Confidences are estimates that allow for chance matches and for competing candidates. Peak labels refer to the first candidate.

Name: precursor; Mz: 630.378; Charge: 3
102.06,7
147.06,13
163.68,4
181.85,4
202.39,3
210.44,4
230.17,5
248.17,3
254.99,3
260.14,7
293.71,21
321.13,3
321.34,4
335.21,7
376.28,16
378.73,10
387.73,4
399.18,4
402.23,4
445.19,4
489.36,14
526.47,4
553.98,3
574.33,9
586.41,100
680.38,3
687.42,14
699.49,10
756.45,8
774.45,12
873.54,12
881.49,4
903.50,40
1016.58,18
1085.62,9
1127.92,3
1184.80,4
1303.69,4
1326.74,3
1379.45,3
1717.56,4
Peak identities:
376.28	y1 +K[TMT6plex]
489.36	y2 +L
586.41	y3 +P
293.71	y3^2+
699.49	y4 +L
873.54	y5 +C[Propionamide]
574.33	b4
687.42	b5 +L
774.45	b6 +S
903.50	b7 +E
1016.58	b8 +I
1303.69	b10 +C[Propionamide]L
756.45	b6-H2O
102.06	Imm-E
230.17	whole tag
Best match: [TMT6plex]-GSVTLSEIC[Propionamide]LPLK[TMT6plex]
Probability: 99%
PTMs: a TMT 6/10/11-plex tag on the N-terminus, propionamide on C9 and a TMT 6/10/11-plex tag on K13
Formula: C79[13C]8H151N17[15N]2O24S
Matched intensity: 71%
Source protein: Anillin (Anln, Q8K298)
Protein positions: 799-811
Order not shown by the fragments: G1-T4

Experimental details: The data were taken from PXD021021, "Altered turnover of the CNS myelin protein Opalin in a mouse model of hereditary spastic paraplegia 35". This sample is of Mus musculus origin. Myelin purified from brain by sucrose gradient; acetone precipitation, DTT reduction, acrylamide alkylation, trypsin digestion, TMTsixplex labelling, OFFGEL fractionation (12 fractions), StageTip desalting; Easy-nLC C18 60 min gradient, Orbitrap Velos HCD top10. Proteins were digested with trypsin. MS instrument: LTQ Orbitrap Velos. Fragment m/z values are singly charged equivalents where a charge could be assigned, and as recorded otherwise.